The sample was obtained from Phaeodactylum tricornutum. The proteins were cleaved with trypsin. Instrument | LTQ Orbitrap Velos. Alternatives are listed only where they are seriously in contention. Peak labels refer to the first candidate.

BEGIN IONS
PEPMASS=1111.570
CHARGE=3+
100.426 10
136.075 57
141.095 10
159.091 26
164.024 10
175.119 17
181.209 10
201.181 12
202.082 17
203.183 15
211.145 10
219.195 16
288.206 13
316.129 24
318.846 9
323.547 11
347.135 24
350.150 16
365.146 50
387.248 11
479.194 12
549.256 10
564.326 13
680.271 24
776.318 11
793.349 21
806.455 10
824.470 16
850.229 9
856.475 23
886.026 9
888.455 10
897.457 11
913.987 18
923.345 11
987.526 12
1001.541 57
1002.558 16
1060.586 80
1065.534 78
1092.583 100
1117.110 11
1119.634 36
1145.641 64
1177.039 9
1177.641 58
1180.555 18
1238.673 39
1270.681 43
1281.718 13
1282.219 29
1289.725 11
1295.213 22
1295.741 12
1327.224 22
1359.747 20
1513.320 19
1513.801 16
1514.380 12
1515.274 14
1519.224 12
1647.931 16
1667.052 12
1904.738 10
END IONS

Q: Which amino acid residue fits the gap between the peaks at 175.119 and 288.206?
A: The step is 113.087; leucine or isoleucine (L/I) has residue mass 113.084 and matches it.

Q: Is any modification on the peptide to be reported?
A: The answer is yes: an iTRAQ 8-plex tag on K15 and oxidation on M21.

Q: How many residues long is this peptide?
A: Number of residues: 25.

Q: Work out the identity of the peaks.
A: 175.12 y1; 288.21 y2; 897.46 y7; 1065.53 y9; 1180.56 y10; 856.48 y12 2+; 913.99 y13 2+; 987.53 y14 2+; 1092.58 y16 2+; 1177.64 y18 2+; 1270.68 y19 2+; 1327.22 y20 2+; 202.08 b2; 365.15 b3; 680.27 b5; 793.35 b6; 1001.54 y9-CH4SO; 1647.93 y12-CH4SO; 824.47 y12-CH4SO 2+; 1060.59 y16-CH4SO 2+; 1145.64 y18-CH4SO 2+; 347.14 b3-H2O; 776.32 b6-NH3; 211.15 internal LP; 316.13 internal WE; 350.15 internal YW; 479.19 internal YWE; 136.08 imm. Y; 159.09 imm. W

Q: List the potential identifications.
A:
1. NSYWELWGLPLFDVK(itraq8)DPASVM(ox)FELR, probability 0.99

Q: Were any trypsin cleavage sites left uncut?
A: 1 (after K15).

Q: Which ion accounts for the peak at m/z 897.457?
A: The signal at m/z 897.457 is annotated y7: the last 7 residues (SVMFELR), charge 1+.

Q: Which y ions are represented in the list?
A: y1, y2, y7, y9, y10, y12, y13, y14, y16, y18, y19 and y20.

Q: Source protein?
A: Multifunctional fusion protein (rbcS, A0T0E2), residues 45 to 69.